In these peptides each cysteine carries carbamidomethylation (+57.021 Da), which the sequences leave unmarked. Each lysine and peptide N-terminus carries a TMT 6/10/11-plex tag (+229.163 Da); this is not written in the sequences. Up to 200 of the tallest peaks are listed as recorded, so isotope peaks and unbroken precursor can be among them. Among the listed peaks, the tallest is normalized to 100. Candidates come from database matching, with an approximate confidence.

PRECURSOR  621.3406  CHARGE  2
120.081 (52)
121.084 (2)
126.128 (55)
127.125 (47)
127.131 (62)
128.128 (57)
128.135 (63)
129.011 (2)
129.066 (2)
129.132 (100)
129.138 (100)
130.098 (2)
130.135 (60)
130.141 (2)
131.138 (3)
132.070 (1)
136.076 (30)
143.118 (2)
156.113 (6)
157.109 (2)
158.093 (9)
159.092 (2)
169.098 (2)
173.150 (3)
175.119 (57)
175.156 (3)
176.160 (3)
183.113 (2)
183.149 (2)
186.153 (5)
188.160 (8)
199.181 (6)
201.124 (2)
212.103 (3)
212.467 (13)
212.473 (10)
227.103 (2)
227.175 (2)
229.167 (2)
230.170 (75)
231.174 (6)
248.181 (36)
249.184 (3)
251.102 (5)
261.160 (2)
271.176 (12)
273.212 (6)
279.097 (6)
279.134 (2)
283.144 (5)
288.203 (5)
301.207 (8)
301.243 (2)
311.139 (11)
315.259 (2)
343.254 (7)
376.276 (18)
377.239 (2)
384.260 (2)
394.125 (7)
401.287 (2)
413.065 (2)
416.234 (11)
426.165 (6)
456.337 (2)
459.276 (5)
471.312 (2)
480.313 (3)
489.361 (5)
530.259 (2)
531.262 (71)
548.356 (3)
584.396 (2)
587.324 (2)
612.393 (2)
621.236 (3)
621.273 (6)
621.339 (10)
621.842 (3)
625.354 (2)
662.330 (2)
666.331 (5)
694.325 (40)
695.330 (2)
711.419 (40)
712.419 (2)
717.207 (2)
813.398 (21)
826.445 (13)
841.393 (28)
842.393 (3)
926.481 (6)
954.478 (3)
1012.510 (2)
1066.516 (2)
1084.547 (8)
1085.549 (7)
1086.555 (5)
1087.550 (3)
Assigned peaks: 120.081 = imm. F; 121.084 = imm. F isotope; 126.128 = tag reporter; 127.125 = tag reporter; 127.131 = tag reporter; 128.128 = tag reporter; 128.135 = tag reporter; 129.132 = tag reporter; 129.138 = tag reporter; 130.135 = tag reporter; 130.141 = tag reporter; 131.138 = tag reporter; 136.076 = imm. Y; 157.109 = y1-H2O; 158.093 = y1-NH3; 175.119 = y1; 199.181 = int. LL-CO; 227.175 = int. LL; 230.170 = tag ion; 231.174 = tag ion isotope; 251.102 = int. DY-CO; 261.160 = int. FL; 271.176 = y2-NH3; 273.212 = a1; 279.097 = int. DY; 283.144 = int. YF-CO; 288.203 = y2; 301.207 = b1; 311.139 = int. YF; 384.260 = y3-NH3; 394.125 = int. DDY; 401.287 = y3; 416.234 = b2; 426.165 = int. DYF; 531.262 = b3; 548.356 = y4; 621.339 = prec^2+; 621.842 = prec^2+ isotope; 666.331 = a4; 694.325 = b4; 695.330 = b4 isotope; 711.419 = y5; 712.419 = y5 isotope; 813.398 = a5; 826.445 = y6; 841.393 = b5; 842.393 = b5 isotope; 926.481 = a6; 954.478 = b6
Interpretation: ADDYFLLR (99%)
PTMs: only the fixed ones | Molecular formula: C55[13C]4H89N12[15N]O16 | Calculated monoisotopic mass: 1240.6655 Da | Cleavages seen: 7 of 7 | Protein: SEC14-like protein 4 (Sec14l4, Q8R0F9)

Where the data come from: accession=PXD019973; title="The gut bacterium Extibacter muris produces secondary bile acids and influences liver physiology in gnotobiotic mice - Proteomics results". Derived from Mus musculus. The sample: material: liver. Digested with trypsin. The instrument in this experiment was Q Exactive HF.